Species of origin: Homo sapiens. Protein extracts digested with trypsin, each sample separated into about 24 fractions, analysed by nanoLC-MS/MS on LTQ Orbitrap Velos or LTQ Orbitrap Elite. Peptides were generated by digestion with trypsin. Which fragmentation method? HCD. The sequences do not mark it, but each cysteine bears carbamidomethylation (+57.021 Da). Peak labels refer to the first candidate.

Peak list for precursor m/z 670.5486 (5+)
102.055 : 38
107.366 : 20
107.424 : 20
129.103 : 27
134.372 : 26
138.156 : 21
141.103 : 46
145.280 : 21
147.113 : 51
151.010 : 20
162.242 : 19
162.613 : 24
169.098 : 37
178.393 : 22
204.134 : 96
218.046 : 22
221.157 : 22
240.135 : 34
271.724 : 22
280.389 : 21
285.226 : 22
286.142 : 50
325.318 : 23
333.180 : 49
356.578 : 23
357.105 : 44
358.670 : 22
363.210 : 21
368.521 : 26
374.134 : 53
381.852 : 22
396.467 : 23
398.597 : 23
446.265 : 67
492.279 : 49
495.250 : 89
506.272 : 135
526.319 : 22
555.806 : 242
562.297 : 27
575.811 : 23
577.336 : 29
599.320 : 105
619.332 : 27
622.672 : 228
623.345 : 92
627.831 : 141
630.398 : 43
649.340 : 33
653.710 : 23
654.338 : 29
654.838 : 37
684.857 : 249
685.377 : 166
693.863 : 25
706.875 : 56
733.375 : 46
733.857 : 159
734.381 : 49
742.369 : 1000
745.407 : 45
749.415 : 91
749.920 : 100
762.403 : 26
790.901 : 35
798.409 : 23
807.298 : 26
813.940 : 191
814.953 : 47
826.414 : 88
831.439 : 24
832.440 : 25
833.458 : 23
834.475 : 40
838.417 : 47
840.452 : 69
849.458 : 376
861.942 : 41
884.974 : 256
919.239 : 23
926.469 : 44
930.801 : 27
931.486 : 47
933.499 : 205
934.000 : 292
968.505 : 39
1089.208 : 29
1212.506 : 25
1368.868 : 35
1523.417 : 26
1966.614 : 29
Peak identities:
y1 +K: 147.113
y2 +G: 204.134
y3 +E: 333.180
y4 +L: 446.265
y7 +DAL: 745.407
y15^2+: 813.940
y16^2+ +A: 849.458
y17^2+ +A: 884.974
y18^2+ +P: 933.499
y18^3+: 622.672
b6: 749.415
b8^2+ +YV: 506.272
b9^2+ +V: 555.806
b10^2+ +S: 599.320
b11^2+ +G: 627.831
b12^2+ +N: 684.857
b13^2+ +D: 742.369
b13^3+: 495.250
b14^2+ +P: 790.901
b15^2+ +A: 826.414
b16^2+ +A: 861.942
b17^2+ +E: 926.469
b26^3+: 930.801
b27^3+ +L: 968.505
y1-H2O: 129.103
y16-H2O^2+: 840.452
b13-H2O^2+: 733.375
b13-NH3^2+: 733.857
internal PA-CO: 141.103
internal PA: 169.098
internal PAA: 240.135
internal SGND: 374.134
imm. E: 102.055
y18^2+ M+1: 934.000
Ranking:
- RVRSSYYVVSGNDPAAEEPSRAVLDALLEGK: 98%
PTMs: none
Calculated monoisotopic mass: 3347.7110 Da
Intensity explained: 71%
Protein: Microtubule-associated protein 1B (MAP1B, P46821)
Measured neutral mass: 3347.707 Da
Order not shown by the fragments: R1-Y6, Y7-V8, E18-L24, D25-A26